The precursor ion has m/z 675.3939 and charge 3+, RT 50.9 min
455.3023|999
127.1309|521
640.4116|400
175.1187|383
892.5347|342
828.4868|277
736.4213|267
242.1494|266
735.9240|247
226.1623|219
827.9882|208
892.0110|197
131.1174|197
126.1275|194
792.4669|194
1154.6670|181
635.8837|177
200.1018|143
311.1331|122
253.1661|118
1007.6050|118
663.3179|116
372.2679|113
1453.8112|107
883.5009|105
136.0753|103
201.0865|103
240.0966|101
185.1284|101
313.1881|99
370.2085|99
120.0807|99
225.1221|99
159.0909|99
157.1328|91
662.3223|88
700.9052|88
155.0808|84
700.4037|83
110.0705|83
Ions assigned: 175.1187 = y1 +R; 640.4116 = y6; 455.3023 = y8++ +LR; 635.8837 = y11++ +VFD; 700.4037 = y12++ +E; 735.9240 = y13++ +A; 792.4669 = y14++ +I; 827.9882 = y15++ +A; 892.0110 = y16++ +Q; 242.1494 = b2 +IQ; 370.2085 = b3 +Q; 1007.6050 = y9-NH3; 1154.6670 = y10-NH3; 1453.8112 = y13-NH3; 883.5009 = y16-NH3++; 225.1221 = b2-NH3; 157.1328 = internal AI-CO; 185.1284 = internal AI; 200.1018 = internal QA; 201.0865 = internal AE; 313.1881 = internal QAI; 120.0807 = immonium F; 700.9052 = y12++ isotope; 736.4213 = y13++ isotope; 828.4868 = y15++ isotope
ID: IQQAIAEVFDLRPAAIIR, very high
Chemical formula: C92H154N26O25; Calculated mass: 2023.1578 Da; Matched intensity: 67%; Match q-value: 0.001; Source protein: S-adenosylmethionine synthase (metK, A0AA45L8Z2); Position in protein: 342-359; Precursor neutral mass: 2023.160 Da

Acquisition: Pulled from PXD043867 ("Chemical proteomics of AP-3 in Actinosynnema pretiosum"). The material is from Actinosynnema pretiosum. Sample conditions: strain: ATCC 31280; material: mycelium cell lysate; genotype: wild type; extract: photoaffinity probe pull-down, streptavidin enrichment; tmt mix: dead-YNE control probe (126) and QG-YNE AP-3 probe (127). Cleavage enzyme: trypsin. Acquisition details: instrument Orbitrap Fusion Lumos, fragmentation HCD.